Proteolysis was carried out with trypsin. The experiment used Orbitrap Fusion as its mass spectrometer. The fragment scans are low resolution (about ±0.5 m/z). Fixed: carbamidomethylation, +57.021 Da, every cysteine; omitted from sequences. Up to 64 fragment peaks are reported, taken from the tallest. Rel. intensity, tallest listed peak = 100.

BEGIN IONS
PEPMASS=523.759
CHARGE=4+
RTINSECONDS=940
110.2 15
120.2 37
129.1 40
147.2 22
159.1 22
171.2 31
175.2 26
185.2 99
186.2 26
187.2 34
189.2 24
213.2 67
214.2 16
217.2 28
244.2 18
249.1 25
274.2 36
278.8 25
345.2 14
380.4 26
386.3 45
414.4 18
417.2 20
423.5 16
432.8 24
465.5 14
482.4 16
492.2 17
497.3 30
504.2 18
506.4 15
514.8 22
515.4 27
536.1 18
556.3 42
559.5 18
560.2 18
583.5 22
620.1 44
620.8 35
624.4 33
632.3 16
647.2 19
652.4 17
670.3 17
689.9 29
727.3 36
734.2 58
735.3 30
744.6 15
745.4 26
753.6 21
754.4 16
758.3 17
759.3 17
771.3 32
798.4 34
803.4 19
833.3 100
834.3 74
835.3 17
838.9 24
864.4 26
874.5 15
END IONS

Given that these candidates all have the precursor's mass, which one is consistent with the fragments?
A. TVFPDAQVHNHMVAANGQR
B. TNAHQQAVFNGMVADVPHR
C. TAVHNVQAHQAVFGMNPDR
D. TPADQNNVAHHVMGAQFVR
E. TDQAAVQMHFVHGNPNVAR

E fits best.

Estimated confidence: 99%
Marked peaks:
175.2	y1
556.3	y5
278.8	y5++
670.3	y6
727.3	y7
864.4	y8
432.8	y8++
482.4	y9++
624.4	y11++
689.9	y12++
803.4	y14++
838.9	y15++
217.2	b2
492.2	b9++
652.4	y6-H2O
189.2	a2
345.2	y3 or b3
583.5	y16+++ or b16+++
874.5	y16++ or b16++
110.2	imm H
120.2	imm F